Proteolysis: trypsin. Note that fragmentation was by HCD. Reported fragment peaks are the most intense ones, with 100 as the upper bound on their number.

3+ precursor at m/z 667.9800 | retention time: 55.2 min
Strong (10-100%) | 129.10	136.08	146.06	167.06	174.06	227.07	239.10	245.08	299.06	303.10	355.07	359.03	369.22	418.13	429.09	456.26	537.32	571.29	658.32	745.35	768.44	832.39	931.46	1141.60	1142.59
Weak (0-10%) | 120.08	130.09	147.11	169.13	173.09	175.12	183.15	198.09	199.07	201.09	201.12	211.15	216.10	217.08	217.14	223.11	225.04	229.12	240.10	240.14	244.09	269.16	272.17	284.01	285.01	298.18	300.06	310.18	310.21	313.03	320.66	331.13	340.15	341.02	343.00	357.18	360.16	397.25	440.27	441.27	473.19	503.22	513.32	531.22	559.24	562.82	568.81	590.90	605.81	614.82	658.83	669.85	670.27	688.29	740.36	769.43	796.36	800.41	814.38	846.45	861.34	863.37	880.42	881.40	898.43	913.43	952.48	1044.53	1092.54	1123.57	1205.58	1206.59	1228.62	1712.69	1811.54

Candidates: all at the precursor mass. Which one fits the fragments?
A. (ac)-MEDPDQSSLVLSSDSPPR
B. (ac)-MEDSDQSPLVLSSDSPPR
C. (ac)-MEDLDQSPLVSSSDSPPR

It is C, (ac)-MEDLDQSPLVSSSDSPPR. Matches (b and y ions) = 10 for A, 10 for B and 18 for C.

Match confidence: secure
Fragment assignments:
175.12 → y1
272.17 → y2
369.22 → y3
456.26 → y4
571.29 → y5
658.32 → y6
745.35 → y7
832.39 → y8
931.46 → y9
1044.53 → y10
1141.60 → y11
1228.62 → y12
614.82 → y12++
174.06 → b1
303.10 → b2
418.13 → b3
531.22 → b4
861.34 → b7
320.66 → y6-H2O++
814.38 → y8-H2O
605.81 → y12-H2O++
669.85 → y13-H2O++
146.06 → a1
503.22 → a4
183.15 → int. PL-CO
198.09 → int. QS-H2O
201.12 → int. DL-CO
211.15 → int. PL
216.10 → int. QS
217.08 → int. ED-CO
227.07 → int. ED-H2O
229.12 → int. DL
244.09 → int. DQ
245.08 → int. ED
298.18 → int. SPL
310.21 → int. PLV
331.13 → int. DQS
357.18 → int. LDQ
397.25 → int. SPLV
473.19 → int. EDLD